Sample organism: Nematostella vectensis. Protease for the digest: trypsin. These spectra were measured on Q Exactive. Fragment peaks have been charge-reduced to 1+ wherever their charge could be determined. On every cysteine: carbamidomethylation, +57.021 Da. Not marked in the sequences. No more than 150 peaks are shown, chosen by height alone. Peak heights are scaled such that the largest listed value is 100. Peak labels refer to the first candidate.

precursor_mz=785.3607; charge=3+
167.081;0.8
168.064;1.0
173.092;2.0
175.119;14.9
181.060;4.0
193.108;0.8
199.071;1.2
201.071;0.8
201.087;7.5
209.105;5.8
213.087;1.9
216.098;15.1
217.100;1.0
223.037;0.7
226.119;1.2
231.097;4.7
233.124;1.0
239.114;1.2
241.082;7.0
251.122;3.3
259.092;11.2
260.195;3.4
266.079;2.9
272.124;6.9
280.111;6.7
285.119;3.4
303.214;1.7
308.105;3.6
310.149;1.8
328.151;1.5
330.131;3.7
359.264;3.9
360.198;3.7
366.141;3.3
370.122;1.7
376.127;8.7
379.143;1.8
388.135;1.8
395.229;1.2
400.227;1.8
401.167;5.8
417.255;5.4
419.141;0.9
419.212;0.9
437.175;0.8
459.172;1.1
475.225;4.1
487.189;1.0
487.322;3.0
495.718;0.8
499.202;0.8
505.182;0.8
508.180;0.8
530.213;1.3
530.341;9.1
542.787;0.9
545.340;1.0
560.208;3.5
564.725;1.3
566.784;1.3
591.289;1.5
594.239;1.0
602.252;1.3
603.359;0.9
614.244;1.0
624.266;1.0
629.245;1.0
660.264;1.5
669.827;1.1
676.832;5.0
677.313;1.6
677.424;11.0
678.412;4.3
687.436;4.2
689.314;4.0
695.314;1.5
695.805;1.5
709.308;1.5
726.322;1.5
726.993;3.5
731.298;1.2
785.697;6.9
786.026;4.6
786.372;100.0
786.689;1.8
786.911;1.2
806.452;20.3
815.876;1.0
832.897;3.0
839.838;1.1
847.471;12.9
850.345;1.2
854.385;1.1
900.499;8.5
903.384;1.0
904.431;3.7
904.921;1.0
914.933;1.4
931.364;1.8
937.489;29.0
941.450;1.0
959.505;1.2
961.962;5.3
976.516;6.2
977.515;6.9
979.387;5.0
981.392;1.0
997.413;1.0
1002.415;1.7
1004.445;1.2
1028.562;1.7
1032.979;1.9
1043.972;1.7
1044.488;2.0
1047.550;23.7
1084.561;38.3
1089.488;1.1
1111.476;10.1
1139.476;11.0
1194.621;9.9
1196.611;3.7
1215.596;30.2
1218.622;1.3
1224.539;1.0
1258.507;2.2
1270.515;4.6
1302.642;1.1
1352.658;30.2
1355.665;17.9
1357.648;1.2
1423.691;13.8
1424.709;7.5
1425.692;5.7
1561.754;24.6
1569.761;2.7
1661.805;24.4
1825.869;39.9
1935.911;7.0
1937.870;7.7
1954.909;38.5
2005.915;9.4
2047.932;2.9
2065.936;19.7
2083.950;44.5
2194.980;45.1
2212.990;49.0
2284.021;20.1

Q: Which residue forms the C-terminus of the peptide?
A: Arginine, i.e. R.

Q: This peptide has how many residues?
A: Residues: 19.

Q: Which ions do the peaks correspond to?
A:
2194.980 y17-NH3
1084.561 y8
1352.658 y10
1215.596 y9
937.489 y7
1661.805 y13
806.452 y6
2065.936 y16-NH3
175.119 y1
1423.691 y11
1139.476 b10
1111.476 a10
530.341 y4
1935.911 y15-H2O
272.124 b3
401.167 b4
417.255 y3
676.832 y10²⁺
1270.515 b11
904.431 y14-NH3²⁺
330.131 internal AEE
1032.979 y16-H2O²⁺
400.227 y3-NH3
388.135 internal EEE
310.149 internal THA
303.214 y2
370.122 internal EEE-H2O
1002.415 b9
530.213 b5
459.172 internal AEEE
542.787 y8²⁺

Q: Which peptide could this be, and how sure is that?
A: AAEEEYTHAHMFMEFLNKR [98%]